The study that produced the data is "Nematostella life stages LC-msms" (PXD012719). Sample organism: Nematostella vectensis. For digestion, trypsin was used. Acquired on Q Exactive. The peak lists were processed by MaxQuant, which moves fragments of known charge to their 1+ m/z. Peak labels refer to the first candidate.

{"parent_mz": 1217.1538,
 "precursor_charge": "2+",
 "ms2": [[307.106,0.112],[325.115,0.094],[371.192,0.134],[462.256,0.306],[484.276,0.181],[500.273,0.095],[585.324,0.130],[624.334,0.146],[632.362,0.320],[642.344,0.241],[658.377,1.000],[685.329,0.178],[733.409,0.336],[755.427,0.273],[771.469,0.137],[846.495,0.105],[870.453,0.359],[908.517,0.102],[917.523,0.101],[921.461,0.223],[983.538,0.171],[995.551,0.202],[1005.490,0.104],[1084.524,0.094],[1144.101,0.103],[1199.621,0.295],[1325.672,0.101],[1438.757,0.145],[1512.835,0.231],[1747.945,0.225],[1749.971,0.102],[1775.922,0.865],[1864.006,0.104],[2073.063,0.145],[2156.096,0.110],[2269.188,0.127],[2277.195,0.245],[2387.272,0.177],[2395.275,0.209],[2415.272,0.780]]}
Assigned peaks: y6 (658.377), b7 (685.329), y7 (771.469), y8 (908.517), b9 (921.461), y9 (995.551), b10 (1084.524), b21++ (1144.101), b12 (1325.672), b13 (1438.757), y13 (1512.835), b16 (1775.922), y16 (1864.006), b19 (2073.063), b20-H2O (2156.096), b21-H2O (2269.188), y20 (2277.195)
Putative peptide: GVGPMKDHVYLQLSHLPAETLK
Confidence: 99%
Lower-ranked matches: none
Mods: none
Monoisotopic mass: 2432.2886 Da
Precursor mass error: +1.8 ppm
Cleavages seen: 12 of 21
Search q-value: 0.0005
Source protein: succinate dehydrogenase (NEMVEDRAFT_v1g113343, A7SCJ3)
Precursor neutral mass: 2432.293 Da
Order not fixed by the main ion series: G1-V2, G3-K6, H8-V9, L11-Q12, P17-E19, T20-L21